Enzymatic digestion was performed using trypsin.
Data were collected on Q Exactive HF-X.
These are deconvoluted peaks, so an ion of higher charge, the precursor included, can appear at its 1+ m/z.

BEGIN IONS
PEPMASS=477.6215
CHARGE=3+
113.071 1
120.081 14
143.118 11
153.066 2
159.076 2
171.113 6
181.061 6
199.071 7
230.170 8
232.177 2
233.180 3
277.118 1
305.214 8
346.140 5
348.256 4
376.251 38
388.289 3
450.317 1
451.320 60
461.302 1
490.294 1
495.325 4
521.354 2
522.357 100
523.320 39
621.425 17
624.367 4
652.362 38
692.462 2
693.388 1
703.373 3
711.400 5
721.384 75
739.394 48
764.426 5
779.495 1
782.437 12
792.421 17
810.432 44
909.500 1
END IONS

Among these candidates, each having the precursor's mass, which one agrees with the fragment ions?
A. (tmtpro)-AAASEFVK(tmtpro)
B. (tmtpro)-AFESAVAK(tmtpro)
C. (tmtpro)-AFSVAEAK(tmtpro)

Option B. The counts of b and y ions that match are 2 for A, 11 for B and 5 for C.

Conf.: 99%
Annotation: 120.081 is imm. F, 143.118 is internal-AV-28, 159.076 is internal-SA, 171.113 is internal-AV, 277.118 is internal-FE, 305.214 is tag ion, 348.256 is a1, 376.251 is b1, 451.320 is y1, 495.325 is a2, 522.357 is y2, 523.320 is b2, 621.425 is y3, 624.367 is a3, 652.362 is b3, 692.462 is y4, 711.400 is a4, 721.384 is b4-18, 739.394 is b4, 779.495 is y5, 782.437 is a5, 792.421 is b5-18, 810.432 is b5, 909.500 is b6